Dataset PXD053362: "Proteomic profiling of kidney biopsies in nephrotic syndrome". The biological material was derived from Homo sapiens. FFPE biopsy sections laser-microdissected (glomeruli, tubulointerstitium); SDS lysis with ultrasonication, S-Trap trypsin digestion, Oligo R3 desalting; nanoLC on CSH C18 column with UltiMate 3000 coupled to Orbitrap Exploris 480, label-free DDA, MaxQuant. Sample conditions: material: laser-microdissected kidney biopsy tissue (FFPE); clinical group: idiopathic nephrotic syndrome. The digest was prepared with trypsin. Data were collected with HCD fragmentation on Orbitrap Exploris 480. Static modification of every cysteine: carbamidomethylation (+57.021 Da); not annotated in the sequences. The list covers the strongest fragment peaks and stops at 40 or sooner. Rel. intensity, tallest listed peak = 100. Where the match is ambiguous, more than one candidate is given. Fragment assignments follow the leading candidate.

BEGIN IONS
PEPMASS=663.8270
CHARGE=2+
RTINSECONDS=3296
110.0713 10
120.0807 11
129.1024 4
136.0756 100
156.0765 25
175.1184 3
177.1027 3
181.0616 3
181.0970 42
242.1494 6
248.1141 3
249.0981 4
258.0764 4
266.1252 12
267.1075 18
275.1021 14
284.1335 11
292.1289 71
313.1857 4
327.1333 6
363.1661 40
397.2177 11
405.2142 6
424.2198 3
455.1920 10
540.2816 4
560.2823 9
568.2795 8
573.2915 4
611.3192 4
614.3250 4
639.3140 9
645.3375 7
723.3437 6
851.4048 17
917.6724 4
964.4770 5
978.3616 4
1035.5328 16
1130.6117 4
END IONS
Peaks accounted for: y1 +H (156.0765); y2 +Q (284.1335); y3 +I (397.2177); y4 +Y (560.2823); y5 +Y (723.3437); y7 +GA (851.4048); y8 +I (964.4770); y9 +A (1035.5328); b2 +YQ (292.1289); b3 +A (363.1661); y2-H2O (266.1252); y2-NH3 (267.1075); b2-NH3 (275.1021); internal IQ (242.1494); internal QAI (313.1857); internal YY (327.1333); internal YIQ (405.2142); internal GAYY (455.1920); internal YYIQ (568.2795); H immonium (110.0713); Y immonium (136.0756)
Putative peptide: YQAIGAYYIQH, very strong, 99%
Modifications: none | Formula: C63H87N15O17 | Monoisotopic mass: 1325.6404 Da | Matched intensity: 77% | Bond coverage: 8 of 10 | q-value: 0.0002 | Organism: Homo sapiens | Precursor neutral mass: 1325.639 Da | Cleavage: one end was not made by the enzyme